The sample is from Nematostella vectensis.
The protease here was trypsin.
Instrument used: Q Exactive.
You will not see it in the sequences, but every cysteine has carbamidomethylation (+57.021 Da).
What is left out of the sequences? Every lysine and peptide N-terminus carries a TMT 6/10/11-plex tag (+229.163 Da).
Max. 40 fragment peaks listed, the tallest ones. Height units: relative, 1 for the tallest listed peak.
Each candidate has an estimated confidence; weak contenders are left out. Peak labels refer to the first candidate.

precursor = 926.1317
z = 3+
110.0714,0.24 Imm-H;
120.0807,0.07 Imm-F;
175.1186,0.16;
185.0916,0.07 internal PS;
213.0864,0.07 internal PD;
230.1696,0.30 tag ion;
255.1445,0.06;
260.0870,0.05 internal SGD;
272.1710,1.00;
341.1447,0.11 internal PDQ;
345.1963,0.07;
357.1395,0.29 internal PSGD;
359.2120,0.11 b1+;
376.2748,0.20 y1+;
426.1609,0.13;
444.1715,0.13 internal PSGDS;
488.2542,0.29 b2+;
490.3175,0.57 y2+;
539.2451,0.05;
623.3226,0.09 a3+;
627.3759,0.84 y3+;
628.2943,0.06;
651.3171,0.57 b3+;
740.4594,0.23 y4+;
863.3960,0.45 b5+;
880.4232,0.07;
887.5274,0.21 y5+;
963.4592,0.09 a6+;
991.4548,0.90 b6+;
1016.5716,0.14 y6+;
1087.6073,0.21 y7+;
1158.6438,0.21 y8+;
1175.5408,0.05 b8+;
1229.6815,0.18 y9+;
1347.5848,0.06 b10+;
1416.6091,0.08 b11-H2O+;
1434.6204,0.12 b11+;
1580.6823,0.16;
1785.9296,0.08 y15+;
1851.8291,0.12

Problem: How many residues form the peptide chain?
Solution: It has 21 residues.

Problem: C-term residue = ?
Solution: Lysine [K].

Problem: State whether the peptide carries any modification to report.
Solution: No, nothing to report.

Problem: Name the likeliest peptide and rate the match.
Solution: EEYPDQPSGDSLAAAEFLHNK - 99%

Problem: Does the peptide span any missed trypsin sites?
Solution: The peptide contains none.

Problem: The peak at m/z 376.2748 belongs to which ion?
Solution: The peak at m/z 376.2748 is the ion y1+, which here means the last residue (K), charge 1+.